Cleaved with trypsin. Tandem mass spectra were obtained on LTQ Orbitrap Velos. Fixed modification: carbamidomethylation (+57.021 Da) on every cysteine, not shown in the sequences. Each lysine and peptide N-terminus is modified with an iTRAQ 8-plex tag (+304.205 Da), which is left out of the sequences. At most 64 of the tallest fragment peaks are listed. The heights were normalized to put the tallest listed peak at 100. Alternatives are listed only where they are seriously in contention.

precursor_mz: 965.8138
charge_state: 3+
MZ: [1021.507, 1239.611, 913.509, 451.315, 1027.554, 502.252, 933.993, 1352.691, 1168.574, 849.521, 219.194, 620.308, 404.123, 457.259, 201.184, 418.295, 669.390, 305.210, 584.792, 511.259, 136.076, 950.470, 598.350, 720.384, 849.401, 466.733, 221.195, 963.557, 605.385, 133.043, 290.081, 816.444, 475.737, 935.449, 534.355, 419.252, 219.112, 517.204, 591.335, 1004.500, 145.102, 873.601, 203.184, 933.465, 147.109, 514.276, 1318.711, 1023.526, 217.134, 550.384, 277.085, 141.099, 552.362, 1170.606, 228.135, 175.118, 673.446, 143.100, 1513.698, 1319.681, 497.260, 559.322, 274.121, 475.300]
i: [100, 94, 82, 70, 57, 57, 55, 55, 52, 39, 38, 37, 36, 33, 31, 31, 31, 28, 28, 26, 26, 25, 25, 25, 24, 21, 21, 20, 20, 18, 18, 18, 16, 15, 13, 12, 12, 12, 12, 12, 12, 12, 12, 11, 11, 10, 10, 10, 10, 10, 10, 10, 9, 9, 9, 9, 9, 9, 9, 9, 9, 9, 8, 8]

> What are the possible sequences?
NTAEETAFAICENINPFAM[Oxidation]K - very strong

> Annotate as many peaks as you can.
133.043 imm C(cam), 219.112 int(AF), 228.135 int(NI), 274.121 int(IC), 290.081 int(CE), 305.210 whole tag, 404.123 int(CEN), 419.252 b1, 451.315 y1, 457.259 y5++, 514.276 y6++, 517.204 int(ICEN), 534.355 y2-CH4SO, 591.335 b3, 598.350 y2, 669.390 y3, 720.384 b4, 816.444 y4, 913.509 y5, 950.470 b6, 963.557 y6-CH4SO, 1021.507 b7, 1027.554 y6, 1168.574 b8, 1239.611 b9, 1352.691 b10

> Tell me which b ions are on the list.
b1, b3, b4, b6, b7, b8, b9 and b10.

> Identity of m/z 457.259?
m/z 457.259 is assigned as y5++, that is, the last 5 residues (PFAMK), charge 2+.

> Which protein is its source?
ABC transporter domain-containing protein (PHATRDRAFT_27838, B7G0T6), residues 92 to 111.